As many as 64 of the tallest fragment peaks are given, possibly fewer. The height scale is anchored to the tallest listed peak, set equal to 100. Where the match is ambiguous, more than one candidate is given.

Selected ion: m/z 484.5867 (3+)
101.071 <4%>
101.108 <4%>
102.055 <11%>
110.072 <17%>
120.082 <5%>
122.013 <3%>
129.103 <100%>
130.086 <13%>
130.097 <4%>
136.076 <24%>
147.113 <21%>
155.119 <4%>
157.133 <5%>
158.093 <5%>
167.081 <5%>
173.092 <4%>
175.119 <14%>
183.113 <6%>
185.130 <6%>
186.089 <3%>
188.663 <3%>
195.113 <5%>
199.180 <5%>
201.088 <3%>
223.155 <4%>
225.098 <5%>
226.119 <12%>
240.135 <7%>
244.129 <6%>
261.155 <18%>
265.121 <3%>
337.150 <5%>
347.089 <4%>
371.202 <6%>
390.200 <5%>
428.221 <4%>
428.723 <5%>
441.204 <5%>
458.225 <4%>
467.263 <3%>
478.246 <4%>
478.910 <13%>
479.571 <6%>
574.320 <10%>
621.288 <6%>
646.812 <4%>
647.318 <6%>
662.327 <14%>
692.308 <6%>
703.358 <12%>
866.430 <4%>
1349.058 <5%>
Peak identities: 147.11 -> y1 +K, 261.16 -> y2 +N, 390.20 -> y3 +E, 574.32 -> y5 +AL, 703.36 -> y6 +E, 866.43 -> y7 +Y, 662.33 -> y11++, 458.23 -> b4, 129.10 -> y1-H2O, 130.09 -> y1-NH3, 244.13 -> y2-NH3, 183.11 -> b2-NH3, 441.20 -> b4-NH3, 101.11 -> a1, 478.91 -> prec-NH3+++, 102.06 -> E immonium, 136.08 -> Y immonium
Top candidate: KAEEKYEALENK
Match probability: 99%
Other candidates: -
Elemental formula: C63H102N16O23; Precursor mass error: +5.4 ppm; Bonds covered: 8 of 11; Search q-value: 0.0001; Protein match: Structural maintenance of chromosomes protein 2 (Smc2, Q8CG48); Taxon: Mus musculus; Observed mass: 1450.738 Da

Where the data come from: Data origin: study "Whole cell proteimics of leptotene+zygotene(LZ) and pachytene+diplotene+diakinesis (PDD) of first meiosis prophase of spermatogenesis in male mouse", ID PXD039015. organism=Mus musculus. The proteins were cleaved with trypsin. Fragmentation by HCD; spectra measured on Q Exactive Plus.